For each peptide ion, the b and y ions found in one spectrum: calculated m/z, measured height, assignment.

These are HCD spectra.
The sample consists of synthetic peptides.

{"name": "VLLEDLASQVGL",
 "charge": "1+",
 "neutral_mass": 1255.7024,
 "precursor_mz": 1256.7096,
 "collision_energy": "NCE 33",
 "msms": [[132.102, 10, "y1"], [189.123, 70, "y2"], [213.160, 509, "b2"], [288.192, 60, "y3"], [326.244, 300, "b3"], [416.250, 30, "y4"], [455.286, 230, "b4"], [503.282, 20, "y5"], [570.313, 999, "b5"], [683.397, 420, "b6"], [754.435, 430, "b7"], [841.467, 130, "b8"], [969.525, 110, "b9"], [1068.594, 80, "b10"]]}

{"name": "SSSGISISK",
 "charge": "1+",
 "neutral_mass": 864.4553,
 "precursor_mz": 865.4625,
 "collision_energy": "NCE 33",
 "msms": [[147.113, 90, "y1"], [175.071, 60, "b2"], [234.145, 500, "y2"], [262.103, 30, "b3"], [319.125, 330, "b4"], [347.229, 310, "y3"], [432.209, 230, "b5"], [434.261, 999, "y4"], [519.241, 320, "b6"], [547.345, 80, "y5"], [604.366, 150, "y6"], [632.325, 90, "b7"], [691.398, 200, "y7"], [719.357, 40, "b8"], [778.430, 30, "y8"]]}

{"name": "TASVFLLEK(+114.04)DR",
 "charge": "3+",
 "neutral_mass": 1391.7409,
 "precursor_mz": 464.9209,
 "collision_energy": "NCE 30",
 "msms": [[173.092, 290, "b2"], [175.119, 120, "y1"], [260.124, 50, "b3"], [266.646, 10, "y3++"], [290.146, 130, "y2"], [359.193, 80, "b4"], [387.709, 110, "y5++"], [444.251, 40, "y6++"], [506.261, 80, "b5"], [517.785, 100, "y7++"], [532.284, 440, "y3"], [619.345, 30, "b6"], [661.326, 999, "y4"], [774.410, 779, "y5"], [887.495, 250, "y6"], [1034.563, 210, "y7"]]}

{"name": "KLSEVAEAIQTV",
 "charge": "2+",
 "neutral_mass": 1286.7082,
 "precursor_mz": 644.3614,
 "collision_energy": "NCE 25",
 "msms": [[118.086, 90, "y1"], [219.134, 999, "y2"], [242.186, 30, "b2"], [329.218, 10, "b3"], [347.193, 330, "y3"], [379.208, 30, "b7++"], [414.727, 170, "b8++"], [458.261, 40, "b4"], [460.277, 40, "y4"], [471.269, 170, "b9++"], [531.314, 50, "y5"], [535.298, 190, "b10++"], [557.329, 170, "b5"], [585.822, 509, "b11++"], [628.366, 110, "b6"], [660.356, 30, "y6"], [731.393, 40, "y7"], [757.409, 220, "b7"], [828.446, 559, "b8"], [830.462, 10, "y8"], [941.530, 789, "b9"], [1069.589, 699, "b10"], [1170.636, 40, "b11"]]}

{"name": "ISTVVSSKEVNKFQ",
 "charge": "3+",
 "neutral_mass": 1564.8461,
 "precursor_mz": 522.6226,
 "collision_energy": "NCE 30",
 "msms": [[147.076, 350, "y1"], [201.123, 330, "b2"], [294.145, 180, "y2"], [401.239, 20, "b4"], [422.240, 50, "y3"], [446.748, 30, "y7++"], [490.264, 70, "y8++"], [533.780, 330, "y9++"], [536.283, 70, "y4"], [583.314, 649, "y10++"], [632.848, 260, "y11++"], [635.351, 90, "y5"], [683.372, 619, "y12++"], [726.888, 999, "y13++"], [764.394, 90, "y6"], [979.521, 60, "y8"], [1066.553, 110, "y9"], [1165.621, 60, "y10"]]}

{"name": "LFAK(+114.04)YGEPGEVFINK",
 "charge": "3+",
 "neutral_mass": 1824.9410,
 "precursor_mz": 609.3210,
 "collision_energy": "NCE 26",
 "msms": [[147.113, 20, "y1"], [261.156, 280, "y2"], [332.197, 30, "b3"], [374.240, 50, "y3"], [452.250, 999, "y8++"], [462.235, 40, "b7++"], [516.772, 10, "y9++"], [521.308, 130, "y4"], [574.335, 50, "b4"], [603.793, 10, "b10++"], [620.377, 110, "y5"], [626.814, 30, "y11++"], [726.862, 20, "b12++"], [737.398, 40, "b5"], [747.883, 100, "y12++"], [749.419, 50, "y6"], [783.402, 310, "y13++"], [794.420, 30, "b6"], [806.441, 150, "y7"], [856.936, 80, "y14++"], [903.493, 450, "y8"], [923.462, 250, "b7"], [1032.536, 20, "y9"], [1089.557, 70, "y10"], [1252.621, 80, "y11"]]}

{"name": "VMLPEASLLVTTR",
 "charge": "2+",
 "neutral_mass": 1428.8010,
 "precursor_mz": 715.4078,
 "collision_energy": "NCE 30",
 "msms": [[175.119, 20, "y1"], [231.116, 519, "b2"], [276.167, 30, "y2"], [344.200, 50, "b3"], [377.214, 60, "y3"], [476.283, 80, "y4"], [543.811, 619, "y10++"], [589.367, 120, "y5"], [600.353, 140, "y11++"], [702.451, 60, "y6"], [789.483, 160, "y7"], [860.520, 260, "y8"], [989.563, 150, "y9"], [1086.615, 999, "y10"], [1199.699, 110, "y11"]]}